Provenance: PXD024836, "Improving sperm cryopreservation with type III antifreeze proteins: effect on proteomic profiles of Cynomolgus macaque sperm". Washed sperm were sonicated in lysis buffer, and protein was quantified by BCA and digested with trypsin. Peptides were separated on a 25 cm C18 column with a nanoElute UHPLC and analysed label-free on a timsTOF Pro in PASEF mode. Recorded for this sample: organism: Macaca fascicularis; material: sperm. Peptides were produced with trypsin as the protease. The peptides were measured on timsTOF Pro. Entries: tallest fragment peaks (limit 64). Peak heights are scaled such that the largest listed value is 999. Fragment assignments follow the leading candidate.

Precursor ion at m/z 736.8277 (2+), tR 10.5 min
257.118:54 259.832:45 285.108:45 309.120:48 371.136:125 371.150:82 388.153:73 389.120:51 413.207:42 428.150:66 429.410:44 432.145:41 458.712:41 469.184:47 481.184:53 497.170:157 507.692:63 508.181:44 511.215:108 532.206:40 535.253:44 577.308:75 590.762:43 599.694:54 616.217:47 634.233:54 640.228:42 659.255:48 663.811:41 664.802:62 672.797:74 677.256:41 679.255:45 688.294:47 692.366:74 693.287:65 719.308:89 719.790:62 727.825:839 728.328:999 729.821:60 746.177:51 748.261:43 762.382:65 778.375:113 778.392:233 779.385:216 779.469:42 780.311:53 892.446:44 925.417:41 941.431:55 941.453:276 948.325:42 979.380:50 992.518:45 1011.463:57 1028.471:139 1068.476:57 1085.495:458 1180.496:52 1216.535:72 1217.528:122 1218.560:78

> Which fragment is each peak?
y5 at 577.308, y7 +SN at 778.392, y8 +Y at 941.453, y9 +S at 1028.471, y10 +G at 1085.495, y11 +M at 1216.535, y12^2+ +Q at 672.797, b2 +QQ at 257.118, b3 +M at 388.153, b5 +GS at 532.206, y9-17 at 1011.463, y10-17 at 1068.476, b3-17 at 371.136, b4-17 at 428.150, b6-18 at 677.256, b9-18 at 979.380, b11-17 at 1180.496, p-18^2+ at 727.825, p-17^2+ at 728.328

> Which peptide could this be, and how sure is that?
QQMGSYSNTSIEK
Estimated confidence: high
Alternative assignments: none

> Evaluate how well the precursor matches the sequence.
A theoretical m/z of 736.8379 puts the error at -13.9 ppm.